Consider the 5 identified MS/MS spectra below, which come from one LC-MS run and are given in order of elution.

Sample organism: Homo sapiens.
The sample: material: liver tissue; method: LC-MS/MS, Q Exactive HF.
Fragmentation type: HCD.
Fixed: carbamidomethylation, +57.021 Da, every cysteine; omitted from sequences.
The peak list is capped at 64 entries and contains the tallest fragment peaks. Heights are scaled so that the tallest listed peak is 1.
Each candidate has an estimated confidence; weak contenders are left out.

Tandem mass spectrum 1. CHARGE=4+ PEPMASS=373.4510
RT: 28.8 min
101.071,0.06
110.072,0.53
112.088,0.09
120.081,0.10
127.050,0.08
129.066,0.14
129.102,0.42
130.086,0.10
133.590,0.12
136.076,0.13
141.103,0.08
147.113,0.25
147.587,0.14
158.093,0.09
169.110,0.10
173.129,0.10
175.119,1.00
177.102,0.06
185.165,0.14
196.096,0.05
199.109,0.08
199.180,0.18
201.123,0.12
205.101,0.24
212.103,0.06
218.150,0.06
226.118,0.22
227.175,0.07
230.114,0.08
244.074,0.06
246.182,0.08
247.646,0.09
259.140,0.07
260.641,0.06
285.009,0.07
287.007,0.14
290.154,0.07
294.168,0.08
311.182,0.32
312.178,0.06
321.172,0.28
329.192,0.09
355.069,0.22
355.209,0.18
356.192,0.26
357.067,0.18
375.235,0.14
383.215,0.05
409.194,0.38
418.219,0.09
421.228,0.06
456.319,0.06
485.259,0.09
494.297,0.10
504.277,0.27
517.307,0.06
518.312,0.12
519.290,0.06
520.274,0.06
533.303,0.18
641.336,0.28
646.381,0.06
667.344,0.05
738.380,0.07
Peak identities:
175.119,y1 +R
375.235,y3 +LS
504.277,y4 +E
641.336,y5 +H
321.172,y5 2+
421.228,y7 2+ +TV
485.259,y9 2+ +GA
294.168,b2 +RH
147.587,b2 2+
409.194,b3 +D
205.101,b3 2+
290.154,b5 2+ +IG
158.093,y1-NH3
196.096,b3-H2O 2+
212.103,GAT-H2O internal
230.114,GAT internal
110.072,imm H
112.088,imm R-NH3
Peptide: RHDIGATVHELSR (99%)
Precursor error: -0.1 ppm
Intensity explained: 42%

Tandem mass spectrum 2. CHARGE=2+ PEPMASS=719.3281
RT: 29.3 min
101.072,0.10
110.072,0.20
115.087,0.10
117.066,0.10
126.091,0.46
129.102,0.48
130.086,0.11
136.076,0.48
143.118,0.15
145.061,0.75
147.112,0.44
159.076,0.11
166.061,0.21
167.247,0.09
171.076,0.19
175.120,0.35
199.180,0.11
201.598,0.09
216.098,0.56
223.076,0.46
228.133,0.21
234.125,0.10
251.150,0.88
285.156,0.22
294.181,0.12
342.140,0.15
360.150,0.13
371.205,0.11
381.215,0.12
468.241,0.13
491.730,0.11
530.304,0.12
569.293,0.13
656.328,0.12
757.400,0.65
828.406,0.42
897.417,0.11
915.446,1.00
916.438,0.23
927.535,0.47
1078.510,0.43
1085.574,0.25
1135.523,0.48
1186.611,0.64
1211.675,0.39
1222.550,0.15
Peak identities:
147.112,y1 +K
294.181,y2 +F
381.215,y3 +S
468.241,y4 +S
569.293,y5 +T
656.328,y6 +S
828.406,y8 +AT
915.446,y9 +S
1078.510,y10 +Y
1135.523,y11 +G
1222.550,y12 +S
145.061,b2 +SG
216.098,b3 +A
360.150,b5 +SG
129.102,y1-H2O
130.086,y1-NH3
897.417,y9-H2O
342.140,b5-H2O
117.066,a2
159.076,AS internal
136.076,imm Y
Peptide: SGASGYSATSTSSFK (99%)
Precursor error: -0.2 ppm
Intensity explained: 49%

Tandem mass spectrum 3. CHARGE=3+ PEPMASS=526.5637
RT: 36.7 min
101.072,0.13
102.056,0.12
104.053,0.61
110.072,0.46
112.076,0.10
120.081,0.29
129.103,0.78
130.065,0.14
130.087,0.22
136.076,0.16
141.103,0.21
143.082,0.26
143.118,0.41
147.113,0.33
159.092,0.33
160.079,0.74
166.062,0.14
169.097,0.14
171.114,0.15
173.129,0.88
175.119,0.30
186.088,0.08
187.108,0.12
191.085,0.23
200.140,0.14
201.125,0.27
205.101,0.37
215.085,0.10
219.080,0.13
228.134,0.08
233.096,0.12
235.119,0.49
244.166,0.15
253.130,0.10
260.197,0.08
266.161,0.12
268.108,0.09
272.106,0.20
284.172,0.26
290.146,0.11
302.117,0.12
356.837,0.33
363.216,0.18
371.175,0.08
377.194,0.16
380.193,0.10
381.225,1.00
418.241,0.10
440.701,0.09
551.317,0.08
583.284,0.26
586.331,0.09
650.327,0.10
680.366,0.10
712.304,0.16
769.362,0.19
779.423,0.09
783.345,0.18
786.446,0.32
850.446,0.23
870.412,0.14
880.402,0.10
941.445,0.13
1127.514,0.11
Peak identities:
147.113,y1 +K
284.172,y2 +H
381.225,y3 +P
583.284,y5 +SD
769.362,y6 +W
870.412,y7 +T
941.445,y8 +A
1127.514,y10 +GQ(deam)
233.096,b2 +MT
129.103,y1-H2O
130.087,y1-NH3
266.161,y2-H2O
363.216,y3-H2O
215.085,b2-H2O
302.117,b3-H2O
205.101,a2
104.053,imm M
110.072,imm H
159.092,imm W
Peptide: MTSMGQ(deam)ATWSDPHK (99%)
Precursor error: +2.7 ppm
Intensity explained: 40%

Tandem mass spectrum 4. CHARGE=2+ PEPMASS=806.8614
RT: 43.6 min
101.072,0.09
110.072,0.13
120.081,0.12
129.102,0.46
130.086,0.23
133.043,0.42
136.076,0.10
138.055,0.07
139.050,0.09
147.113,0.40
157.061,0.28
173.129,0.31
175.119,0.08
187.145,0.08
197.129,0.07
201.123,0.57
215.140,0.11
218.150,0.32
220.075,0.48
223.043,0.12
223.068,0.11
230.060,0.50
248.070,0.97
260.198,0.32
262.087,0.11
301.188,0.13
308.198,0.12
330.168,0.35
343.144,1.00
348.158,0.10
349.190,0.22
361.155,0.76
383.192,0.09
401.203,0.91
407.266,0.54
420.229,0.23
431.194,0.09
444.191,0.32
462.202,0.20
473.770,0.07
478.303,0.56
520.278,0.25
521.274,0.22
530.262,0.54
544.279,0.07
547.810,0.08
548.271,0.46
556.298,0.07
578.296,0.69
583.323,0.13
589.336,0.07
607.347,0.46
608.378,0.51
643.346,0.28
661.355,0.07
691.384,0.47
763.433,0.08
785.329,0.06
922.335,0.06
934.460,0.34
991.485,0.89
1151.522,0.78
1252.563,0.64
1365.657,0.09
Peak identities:
147.113,y1 +K
218.150,y2 +A
349.190,y3 +M
420.229,y4 +A
521.274,y5 +T
578.296,y6 +G
691.384,y7 +I
934.460,y10 +GAD
991.485,y11 +G
1151.522,y12 +C
1252.563,y13 +T
1365.657,y14 +L
248.070,b2 +CS
361.155,b3 +L
462.202,b4 +T
922.335,b9
129.102,y1-H2O
130.086,y1-NH3
201.123,y2-NH3
230.060,b2-H2O
343.144,b3-H2O
444.191,b4-H2O
133.043,a1
220.075,a2
187.145,LT-CO internal
197.129,LT-H2O internal
215.140,LT internal
262.087,TC internal
Peptide: CSLTCGGADIGTAMAK (99%)
Precursor error: +1.7 ppm
Intensity explained: 60%

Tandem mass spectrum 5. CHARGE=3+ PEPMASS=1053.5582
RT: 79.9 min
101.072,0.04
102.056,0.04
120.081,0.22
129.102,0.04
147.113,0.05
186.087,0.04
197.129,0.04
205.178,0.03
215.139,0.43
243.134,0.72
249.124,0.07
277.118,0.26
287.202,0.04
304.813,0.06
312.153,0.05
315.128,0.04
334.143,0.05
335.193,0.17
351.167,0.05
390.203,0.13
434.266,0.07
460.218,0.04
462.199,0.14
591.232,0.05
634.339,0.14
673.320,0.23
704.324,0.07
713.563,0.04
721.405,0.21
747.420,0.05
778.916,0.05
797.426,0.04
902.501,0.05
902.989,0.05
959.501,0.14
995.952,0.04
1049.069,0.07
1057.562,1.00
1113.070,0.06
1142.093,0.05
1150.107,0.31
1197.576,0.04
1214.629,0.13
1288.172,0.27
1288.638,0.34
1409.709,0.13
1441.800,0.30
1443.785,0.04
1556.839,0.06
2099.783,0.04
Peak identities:
147.113,y1 +K
335.193,y3 +ST
434.266,y4 +V
634.339,y6 +AE
747.420,y7 +I
1441.800,y13
721.405,y13 2+
1556.839,y14 +D
778.916,y14 2+
959.501,y17 2+ +DFV
1057.562,y19 2+ +PV
1150.107,y21 2+ +GQ
1214.629,y22 2+ +E
1288.172,y23 2+ +F
1113.070,y20-NH3 2+
129.102,a1
186.087,GQ internal
197.129,PV internal
215.139,IE-CO internal
243.134,IE internal
249.124,EF-CO internal
277.118,EF internal
312.153,PVD internal
315.128,EGQ internal
334.143,FEG internal
390.203,IEF internal
462.199,FEGQ internal
673.320,PVDFVD internal
101.072,imm Q
102.056,imm E
120.081,imm F
Peptide: (carb)-LGKIEFEGQPVDFVDPNKQNLIAEVSTK (90%)
Precursor error: +7.3 ppm
Intensity explained: 82%